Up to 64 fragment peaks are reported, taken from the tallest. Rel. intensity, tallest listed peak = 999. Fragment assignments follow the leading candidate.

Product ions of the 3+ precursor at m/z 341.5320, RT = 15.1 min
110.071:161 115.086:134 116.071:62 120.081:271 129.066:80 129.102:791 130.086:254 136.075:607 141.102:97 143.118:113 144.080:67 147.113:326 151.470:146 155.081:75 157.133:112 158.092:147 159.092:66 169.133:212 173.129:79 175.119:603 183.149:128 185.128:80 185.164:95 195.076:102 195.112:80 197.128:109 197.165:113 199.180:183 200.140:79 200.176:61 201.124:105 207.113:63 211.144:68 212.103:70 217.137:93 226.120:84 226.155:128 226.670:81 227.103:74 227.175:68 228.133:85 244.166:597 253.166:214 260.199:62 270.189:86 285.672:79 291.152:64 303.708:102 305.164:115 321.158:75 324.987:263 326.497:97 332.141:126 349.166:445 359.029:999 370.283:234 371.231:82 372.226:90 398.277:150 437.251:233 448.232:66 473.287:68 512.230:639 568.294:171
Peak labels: 512.230: y3 | 136.075: imm(Y) | 175.119: y1 | 349.166: y2 | 370.283: a4 | 398.277: b4 | 158.092: y1-NH3 | 332.141: y2-NH3 | 211.144: b2-NH3 | 200.176: a2
Leading candidate: KVGILYC[+71.0371]R
Confidence in the match: 90%
PTMs: propionamide on C7
Formula: C46H79N13O11S
Theoretical neutral mass: 1021.5743 Da
Precursor error: -0.1 ppm
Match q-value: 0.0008
From protein: Signal-induced proliferation-associated protein 1 (SIPA1, Q96FS4)
Protein positions: 334-341
Organism: Homo sapiens
Stretches of unproven order: K1-I4

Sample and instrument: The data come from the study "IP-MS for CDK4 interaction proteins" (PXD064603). This sample is of Homo sapiens origin. The sample: strain: HEK-293T; material: cells; genotype: Flag-CDK4 overexpression; treatment: anti-Flag immunoprecipitation; time: 48 h after transfection; extract: Flag M2-agarose pull-down, SDS-PAGE. Digestion protease: trypsin. Tandem mass spectra were obtained on Orbitrap Fusion Lumos by means of HCD fragmentation.